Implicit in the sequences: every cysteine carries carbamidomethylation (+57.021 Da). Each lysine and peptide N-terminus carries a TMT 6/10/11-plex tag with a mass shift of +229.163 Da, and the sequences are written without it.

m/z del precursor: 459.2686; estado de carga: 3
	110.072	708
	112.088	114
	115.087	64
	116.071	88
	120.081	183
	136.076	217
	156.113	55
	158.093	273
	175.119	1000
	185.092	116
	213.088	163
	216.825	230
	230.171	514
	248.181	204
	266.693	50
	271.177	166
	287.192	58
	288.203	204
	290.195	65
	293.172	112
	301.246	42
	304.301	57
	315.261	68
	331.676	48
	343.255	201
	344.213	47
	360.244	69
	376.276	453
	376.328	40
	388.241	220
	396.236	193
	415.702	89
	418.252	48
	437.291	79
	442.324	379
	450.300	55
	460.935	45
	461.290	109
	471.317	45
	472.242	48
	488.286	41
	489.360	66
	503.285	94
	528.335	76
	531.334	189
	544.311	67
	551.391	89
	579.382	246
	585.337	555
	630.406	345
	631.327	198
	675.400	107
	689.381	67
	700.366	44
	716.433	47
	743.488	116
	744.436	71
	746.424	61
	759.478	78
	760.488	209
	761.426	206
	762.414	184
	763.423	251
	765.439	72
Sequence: LVHPDPAELR
Conf.: 0.99
Close rivals: n/a
Elemental formula: C59[13C]4H103N16[15N]O17
Calculated monoisotopic mass: 1374.7822 Da
Precursor error: +1.3 ppm
Intensity explained: 50%
From protein: Pseudouridine synthase 7 like (Pus7l, A0ABK0LC41)
Residues the ladder does not order: A7-E8
Peak identities:
m/z 175.119: y1
m/z 288.203: y2
m/z 488.286: y4
m/z 585.337: y5
m/z 293.172: y5²⁺
m/z 700.366: y6
m/z 343.255: b1
m/z 442.324: b2
m/z 579.382: b3
m/z 290.195: b3²⁺
m/z 396.236: b5²⁺
m/z 158.093: y1-NH3
m/z 271.177: y2-NH3
m/z 315.261: a1
m/z 551.391: a3
m/z 185.092: int. PD-CO
m/z 213.088: int. PD
m/z 110.072: imm(H)
m/z 112.088: imm(R-NH3)
m/z 230.171: tag ion

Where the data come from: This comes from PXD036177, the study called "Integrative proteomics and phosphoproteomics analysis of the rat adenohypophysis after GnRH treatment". The analysed material came from Rattus norvegicus. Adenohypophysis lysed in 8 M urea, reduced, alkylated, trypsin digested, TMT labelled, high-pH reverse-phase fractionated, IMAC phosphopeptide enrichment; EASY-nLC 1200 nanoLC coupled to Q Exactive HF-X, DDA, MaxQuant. Experimental condition: material: adenohypophysis; multiplexed conditions: negative control and GnRH (gonadorelin) treated. The proteins were cleaved with trypsin. The experiment used HCD for fragmentation.